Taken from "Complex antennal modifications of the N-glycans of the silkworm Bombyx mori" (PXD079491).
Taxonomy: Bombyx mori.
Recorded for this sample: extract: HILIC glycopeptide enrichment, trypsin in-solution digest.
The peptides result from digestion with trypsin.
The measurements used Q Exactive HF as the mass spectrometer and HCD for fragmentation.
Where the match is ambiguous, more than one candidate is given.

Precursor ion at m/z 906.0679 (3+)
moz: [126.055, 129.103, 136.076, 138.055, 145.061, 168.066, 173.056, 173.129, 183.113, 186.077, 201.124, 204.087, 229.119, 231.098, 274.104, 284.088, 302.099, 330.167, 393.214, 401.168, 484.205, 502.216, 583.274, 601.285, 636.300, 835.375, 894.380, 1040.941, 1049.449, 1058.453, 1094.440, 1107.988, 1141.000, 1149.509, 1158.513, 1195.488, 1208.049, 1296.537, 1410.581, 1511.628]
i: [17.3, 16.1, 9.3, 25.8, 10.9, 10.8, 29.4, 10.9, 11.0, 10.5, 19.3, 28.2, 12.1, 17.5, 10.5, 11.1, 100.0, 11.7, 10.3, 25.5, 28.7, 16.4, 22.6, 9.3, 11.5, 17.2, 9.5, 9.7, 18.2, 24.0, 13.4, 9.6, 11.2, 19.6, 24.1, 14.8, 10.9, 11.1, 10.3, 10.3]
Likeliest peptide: DGEVTVTEVEQTNTTNNDDGGEYTK, tentative, 60%
Precursor neutral mass: 2715.182 Da
Identified fragments:
y1-H2O: 129.103
Imm-Y: 136.076
a2: 145.061
b2: 173.056
internal VT-CO: 173.129
internal VT-H2O: 183.113
internal VT: 201.124
internal EV: 229.119
internal TE: 231.098
a3: 274.104
b3-H2O: 284.088
b3: 302.099
internal EVT: 330.167
y3-H2O: 393.214
b4: 401.168
b5-H2O: 484.205
b5: 502.216
b6-H2O: 583.274
b6: 601.285
y6-H2O: 636.300
y19-H2O++: 1049.449
y19++: 1058.453
y10-H2O: 1094.440
y20++: 1107.988
y21-H2O++: 1149.509
y21++: 1158.513
y11-H2O: 1195.488
y22++: 1208.049
y12-H2O: 1296.537
y13-H2O: 1410.581
y14-H2O: 1511.628